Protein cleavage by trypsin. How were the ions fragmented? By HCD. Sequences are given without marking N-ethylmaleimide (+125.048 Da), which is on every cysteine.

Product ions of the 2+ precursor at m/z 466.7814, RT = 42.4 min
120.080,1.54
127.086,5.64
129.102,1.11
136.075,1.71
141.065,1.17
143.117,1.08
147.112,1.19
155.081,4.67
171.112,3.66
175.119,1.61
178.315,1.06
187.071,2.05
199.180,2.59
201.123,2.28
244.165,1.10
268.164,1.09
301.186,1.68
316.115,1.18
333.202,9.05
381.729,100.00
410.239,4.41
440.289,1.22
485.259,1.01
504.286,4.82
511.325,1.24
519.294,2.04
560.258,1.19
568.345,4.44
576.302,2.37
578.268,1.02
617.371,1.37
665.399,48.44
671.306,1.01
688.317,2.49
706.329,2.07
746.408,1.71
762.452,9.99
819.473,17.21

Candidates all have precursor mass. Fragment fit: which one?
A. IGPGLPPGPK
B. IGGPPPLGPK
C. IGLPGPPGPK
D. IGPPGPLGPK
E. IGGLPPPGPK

IGPPGPLGPK, labeled D. Matches among the b and y ions: 11 for A, 10 for B, 8 for C, 14 for D and 8 for E.

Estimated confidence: 0.99
Peak identities: 147.112: y1 +K, 244.165: y2 +P, 301.186: y3 +G, 511.325: y5 +PL, 568.345: y6 +G, 665.399: y7 +P, 333.202: y7++, 762.452: y8 +P, 381.729: y8++, 819.473: y9 +G, 410.239: y9++, 171.112: b2 +IG, 268.164: b3 +P, 519.294: b6 +PGP, 129.102: y1-H2O, 143.117: a2, 127.086: int GP-CO, 155.081: int GP